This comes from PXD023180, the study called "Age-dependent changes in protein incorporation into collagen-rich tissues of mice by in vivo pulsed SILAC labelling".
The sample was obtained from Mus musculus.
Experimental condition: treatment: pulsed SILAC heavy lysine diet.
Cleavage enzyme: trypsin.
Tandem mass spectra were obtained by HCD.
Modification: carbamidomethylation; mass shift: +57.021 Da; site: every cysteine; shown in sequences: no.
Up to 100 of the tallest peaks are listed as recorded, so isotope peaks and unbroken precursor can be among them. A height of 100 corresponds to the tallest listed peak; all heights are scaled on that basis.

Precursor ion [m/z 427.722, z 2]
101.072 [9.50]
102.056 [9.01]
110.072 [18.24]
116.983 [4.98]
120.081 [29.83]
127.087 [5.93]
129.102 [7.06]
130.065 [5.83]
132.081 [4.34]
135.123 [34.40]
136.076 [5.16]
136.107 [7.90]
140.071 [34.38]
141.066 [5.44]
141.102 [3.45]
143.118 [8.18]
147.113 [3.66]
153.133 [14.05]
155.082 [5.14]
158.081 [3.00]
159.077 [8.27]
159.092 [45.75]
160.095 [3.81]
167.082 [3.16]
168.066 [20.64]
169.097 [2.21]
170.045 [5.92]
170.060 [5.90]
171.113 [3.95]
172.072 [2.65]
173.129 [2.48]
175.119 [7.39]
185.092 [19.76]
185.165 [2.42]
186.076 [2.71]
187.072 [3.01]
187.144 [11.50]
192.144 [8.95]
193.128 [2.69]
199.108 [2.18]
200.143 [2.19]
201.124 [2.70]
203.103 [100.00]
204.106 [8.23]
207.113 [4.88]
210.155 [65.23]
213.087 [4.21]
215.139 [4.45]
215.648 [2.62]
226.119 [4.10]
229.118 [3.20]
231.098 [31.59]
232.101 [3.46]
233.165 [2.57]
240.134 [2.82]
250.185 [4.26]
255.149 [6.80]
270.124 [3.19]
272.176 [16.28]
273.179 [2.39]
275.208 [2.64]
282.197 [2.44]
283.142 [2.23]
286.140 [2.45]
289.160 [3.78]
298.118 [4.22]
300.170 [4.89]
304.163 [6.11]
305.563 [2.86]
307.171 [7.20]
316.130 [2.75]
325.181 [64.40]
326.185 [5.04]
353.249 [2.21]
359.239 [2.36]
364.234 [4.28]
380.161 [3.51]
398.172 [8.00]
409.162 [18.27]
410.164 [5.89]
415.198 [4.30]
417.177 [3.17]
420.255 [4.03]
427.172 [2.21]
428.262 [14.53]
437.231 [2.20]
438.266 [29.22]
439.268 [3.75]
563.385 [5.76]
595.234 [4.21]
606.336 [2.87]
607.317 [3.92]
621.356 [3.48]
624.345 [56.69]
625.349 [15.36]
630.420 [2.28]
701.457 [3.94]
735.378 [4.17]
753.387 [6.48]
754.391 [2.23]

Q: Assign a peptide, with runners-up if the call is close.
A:
- TEWLDGK[Label:13C(6)] - 0.99

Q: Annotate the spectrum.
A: 102.056 (imm E), 135.123 (y1-H2O), 136.107 (y1-NH3), 153.133 (y1), 159.092 (imm W), 160.095 (imm W M+1), 192.144 (y2-H2O), 193.128 (y2-NH3), 201.124 (LD-CO internal), 203.103 (a2), 204.106 (a2 M+1), 210.155 (y2), 213.087 (b2-H2O), 229.118 (LD internal), 231.098 (b2), 232.101 (b2 M+1), 272.176 (WL-CO internal), 273.179 (WL-CO internal M+1), 286.140 (LDG internal), 298.118 (EW-H2O internal), 300.170 (WL internal), 304.163 (y5-NH3²⁺), 307.171 (y3-H2O), 316.130 (EW internal), 325.181 (y3), 326.185 (y3 M+1), 415.198 (WLD internal), 417.177 (b3), 420.255 (y4-H2O), 438.266 (y4), 439.268 (y4 M+1), 606.336 (y5-H2O), 607.317 (y5-NH3), 624.345 (y5), 625.349 (y5 M+1), 735.378 (y6-H2O), 753.387 (y6), 754.391 (y6 M+1)

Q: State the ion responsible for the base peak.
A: That's a2 at m/z 203.103, in other words the first 2 residues (TE), charge 1+, minus CO.

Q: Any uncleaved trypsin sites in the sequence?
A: Missed cleavages: none.

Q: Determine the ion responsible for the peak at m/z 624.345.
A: That's y5 at m/z 624.345, in other words the last 5 residues (WLDGK), charge 1+.